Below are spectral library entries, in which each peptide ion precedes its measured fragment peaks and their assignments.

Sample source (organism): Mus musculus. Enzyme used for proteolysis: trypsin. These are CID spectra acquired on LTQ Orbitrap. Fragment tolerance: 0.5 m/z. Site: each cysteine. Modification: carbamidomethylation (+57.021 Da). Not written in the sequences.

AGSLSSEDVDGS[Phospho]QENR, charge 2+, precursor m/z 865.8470
289.19 ... 2 (y2)
418.30 ... 2
546.28 ... 2 (y4)
614.33 ... 2
632.08 ... 2
672.23 ... 9 (y6-H3PO4)
693.26 ... 1
713.13 ... 2 (y5)
729.24 ... 2
747.27 ... 4 (b8)
758.32 ... 2 (y13^2)
767.12 ... 3
768.43 ... 1
769.56 ... 4
770.32 ... 7
781.28 ... 2
787.28 ... 12 (y7-H3PO4)
790.46 ... 3
799.08 ... 12
800.06 ... 3
801.77 ... 2 (y14^2)
807.96 ... 45
808.99 ... 2
810.44 ... 2
816.73 ... 100 (precursor-H3PO4^2)
817.42 ... 27
820.94 ... 3
826.87 ... 4
828.15 ... 6 (b9-H2O)
833.14 ... 5
838.52 ... 2
839.27 ... 1
844.12 ... 1
846.23 ... 7 (b9)
847.94 ... 16
848.91 ... 2
853.82 ... 2
868.38 ... 2
885.24 ... 12 (y7)
886.28 ... 5 (y8-H3PO4)
934.11 ... 8
934.86 ... 3
943.15 ... 2
961.26 ... 9 (b10)
962.34 ... 2 (b10 13C)
967.46 ... 2
983.88 ... 2
984.49 ... 3
1001.31 ... 5 (y9-H3PO4)
1018.28 ... 2 (b11)
1059.56 ... 2
1099.26 ... 7 (y9)
1100.43 ... 2 (y9 13C)
1108.90 ... 1
1210.26 ... 2
1215.22 ... 2
1217.45 ... 2 (y11-H3PO4)
1304.40 ... 2 (y12-H3PO4)
1315.32 ... 5 (y11)
1316.57 ... 2
1366.38 ... 1
1402.23 ... 5
1442.02 ... 2
1458.53 ... 2 (b15-H3PO4)
ID confidence: 0.99